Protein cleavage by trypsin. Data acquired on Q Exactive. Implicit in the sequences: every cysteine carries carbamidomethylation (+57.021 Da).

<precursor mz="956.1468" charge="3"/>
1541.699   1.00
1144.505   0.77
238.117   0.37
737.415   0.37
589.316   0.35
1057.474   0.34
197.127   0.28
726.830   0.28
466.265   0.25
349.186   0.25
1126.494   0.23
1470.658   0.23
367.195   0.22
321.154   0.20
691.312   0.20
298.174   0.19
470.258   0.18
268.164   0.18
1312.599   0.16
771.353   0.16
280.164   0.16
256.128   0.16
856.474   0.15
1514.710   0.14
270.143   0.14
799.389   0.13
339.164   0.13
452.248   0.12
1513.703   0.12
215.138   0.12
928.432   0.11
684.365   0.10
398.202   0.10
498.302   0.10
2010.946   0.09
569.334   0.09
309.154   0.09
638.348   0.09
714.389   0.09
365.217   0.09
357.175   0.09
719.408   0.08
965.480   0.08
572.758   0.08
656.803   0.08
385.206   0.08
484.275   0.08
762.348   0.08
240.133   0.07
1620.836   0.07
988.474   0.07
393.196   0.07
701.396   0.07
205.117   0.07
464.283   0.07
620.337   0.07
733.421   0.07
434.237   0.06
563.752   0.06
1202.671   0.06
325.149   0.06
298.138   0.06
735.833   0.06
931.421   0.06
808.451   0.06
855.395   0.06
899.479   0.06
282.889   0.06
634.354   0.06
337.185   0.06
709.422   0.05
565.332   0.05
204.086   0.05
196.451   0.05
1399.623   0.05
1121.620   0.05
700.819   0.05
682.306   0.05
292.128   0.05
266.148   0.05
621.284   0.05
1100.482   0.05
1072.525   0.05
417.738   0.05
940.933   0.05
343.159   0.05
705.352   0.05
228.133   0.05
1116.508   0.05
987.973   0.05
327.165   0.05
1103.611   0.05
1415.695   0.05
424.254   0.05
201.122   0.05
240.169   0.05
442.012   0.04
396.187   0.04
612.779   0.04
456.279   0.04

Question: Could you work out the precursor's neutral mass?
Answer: A neutral mass of 2865.419 Da follows from (m/z − 1.00728) × 3.

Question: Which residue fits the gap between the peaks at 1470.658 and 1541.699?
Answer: The difference is 71.041, which corresponds to alanine (A), residue mass 71.037.

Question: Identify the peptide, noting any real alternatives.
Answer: RVEIADDEESPASAAPASTLPAVPVTSVS
Chance of being right: 0.99

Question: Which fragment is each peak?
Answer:
197.127  int. VP
201.122  int. VT
205.117  y2
215.138  int. TL
238.117  int. SPA-H2O
240.133  int. AAP
256.128  int. SPA
268.164  int. PAV
280.164  int. PVT-H2O
298.174  int. PVT
327.165  int. PASA
343.159  int. SPAS
357.175  int. PAST
365.217  int. PAVP
385.206  int. PVTS
393.196  y4
398.202  int. PASAA
464.283  int. PAVPV
470.258  int. PASTL
484.275  int. PVTSV
498.302  b4
563.752  b10-H2O++
565.332  int. PAVPVT
569.334  b5
572.758  b10++
589.316  y6
621.284  b11++
656.803  b12++
684.365  b6
691.312  b13-H2O++
726.830  b14-H2O++
735.833  b14++
762.348  b15-H2O++
771.353  b15++
799.389  b7
855.395  b17++
856.474  y9
928.432  b8
940.933  b19-NH3++
1057.474  b9
1116.508  a10
1126.494  b10-H2O
1144.505  b10
1312.599  b12
1399.623  b13
1470.658  b14
1513.703  a15
1514.710  a15 isotope
1541.699  b15
2010.946  b20